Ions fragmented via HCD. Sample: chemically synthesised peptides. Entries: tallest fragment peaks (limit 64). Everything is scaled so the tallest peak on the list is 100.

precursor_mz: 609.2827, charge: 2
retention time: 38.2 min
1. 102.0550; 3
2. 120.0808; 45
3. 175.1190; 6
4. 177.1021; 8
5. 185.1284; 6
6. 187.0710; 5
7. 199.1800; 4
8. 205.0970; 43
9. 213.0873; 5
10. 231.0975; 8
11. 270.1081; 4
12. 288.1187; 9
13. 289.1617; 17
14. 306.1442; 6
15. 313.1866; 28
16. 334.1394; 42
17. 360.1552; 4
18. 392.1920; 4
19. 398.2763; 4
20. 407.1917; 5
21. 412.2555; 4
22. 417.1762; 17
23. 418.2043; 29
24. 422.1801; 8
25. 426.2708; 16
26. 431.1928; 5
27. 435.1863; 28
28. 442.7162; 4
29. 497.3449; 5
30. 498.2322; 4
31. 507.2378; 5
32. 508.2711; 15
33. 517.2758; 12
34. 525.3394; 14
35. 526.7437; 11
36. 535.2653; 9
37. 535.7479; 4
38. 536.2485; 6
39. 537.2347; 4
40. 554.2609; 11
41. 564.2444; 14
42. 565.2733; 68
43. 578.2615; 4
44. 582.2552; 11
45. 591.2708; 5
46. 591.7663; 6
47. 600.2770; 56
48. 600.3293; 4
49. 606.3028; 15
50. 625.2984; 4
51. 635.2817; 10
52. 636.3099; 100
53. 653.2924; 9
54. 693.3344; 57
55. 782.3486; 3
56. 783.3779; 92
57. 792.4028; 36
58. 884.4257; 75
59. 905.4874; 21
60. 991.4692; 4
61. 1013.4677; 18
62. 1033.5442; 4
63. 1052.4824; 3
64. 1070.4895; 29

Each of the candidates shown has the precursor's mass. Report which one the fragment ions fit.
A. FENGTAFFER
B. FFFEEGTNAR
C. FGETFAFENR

Select C (FGETFAFENR). For the b and y ions, the match counts are 3 for A, 3 for B and 18 for C.

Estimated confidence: 0.99
Interpreted peaks:
- imm E, 102.0550
- imm F, 120.0808
- y1, 175.1190
- a2, 177.1021
- int GE, 187.0710
- b2, 205.0970
- int ET-18, 213.0873
- int ET, 231.0975
- int GET-18, 270.1081
- int GET, 288.1187
- y2, 289.1617
- a3, 306.1442
- b3, 334.1394
- y6^2, 392.1920
- a4, 407.1917
- b4-18, 417.1762
- y3, 418.2043
- b4, 435.1863
- y7^2, 442.7162
- y8-18^2, 498.2322
- y8^2, 507.2378
- y9-18^2, 526.7437
- y9^2, 535.7479
- a5, 554.2609
- b5-18, 564.2444
- y4, 565.2733
- b5, 582.2552
- p-18^2, 600.2770
- a6, 625.2984
- b6-18, 635.2817
- y5, 636.3099
- b6, 653.2924
- b7-18, 782.3486
- y6, 783.3779
- y7, 884.4257
- y8, 1013.4677
- y9-18, 1052.4824
- y9, 1070.4895